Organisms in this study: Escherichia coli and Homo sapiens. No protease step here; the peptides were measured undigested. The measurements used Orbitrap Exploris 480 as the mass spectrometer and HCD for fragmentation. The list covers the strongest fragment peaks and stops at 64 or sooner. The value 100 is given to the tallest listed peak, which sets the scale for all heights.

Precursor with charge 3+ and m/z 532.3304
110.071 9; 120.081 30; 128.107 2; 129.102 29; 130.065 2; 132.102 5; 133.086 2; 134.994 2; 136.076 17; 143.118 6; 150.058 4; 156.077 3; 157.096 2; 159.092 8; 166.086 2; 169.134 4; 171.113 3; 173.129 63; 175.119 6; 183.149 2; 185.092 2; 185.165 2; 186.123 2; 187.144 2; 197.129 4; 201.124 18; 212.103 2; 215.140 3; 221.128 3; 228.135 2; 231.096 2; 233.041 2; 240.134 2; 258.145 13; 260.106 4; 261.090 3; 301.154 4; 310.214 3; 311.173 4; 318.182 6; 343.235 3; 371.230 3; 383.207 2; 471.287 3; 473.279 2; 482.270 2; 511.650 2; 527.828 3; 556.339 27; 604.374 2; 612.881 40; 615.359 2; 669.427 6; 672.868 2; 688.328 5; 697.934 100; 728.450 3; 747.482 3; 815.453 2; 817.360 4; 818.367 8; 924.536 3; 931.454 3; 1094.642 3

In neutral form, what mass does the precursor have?
Subtract 1.00728 from the m/z and multiply the result by 3: 1593.969 Da.

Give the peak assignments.
y1 +R = 175.119; y6 = 615.359; y9(2+) +GRI = 471.287; y10(2+) +L = 527.828; y11(2+) +G = 556.339; y12(2+) +I = 612.881; y13(2+) +I = 669.427; y14(2+) +G = 697.934; b2 +TV = 201.124; b3 +G = 258.145; b4 +I = 371.230; y9-NH3 = 924.536; y11-NH3 = 1094.642; y12-NH3(2+) = 604.374; b3-H2O = 240.134; a2 = 173.129; a4 = 343.235; internal VG-CO = 129.102; internal GI-CO = 143.118; internal VG = 157.096; internal GI = 171.113; internal GLG = 228.135

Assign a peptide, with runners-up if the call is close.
{"TVGIIGLGRIGQAIAR": "99%"}

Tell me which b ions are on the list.
b2, b3 and b4.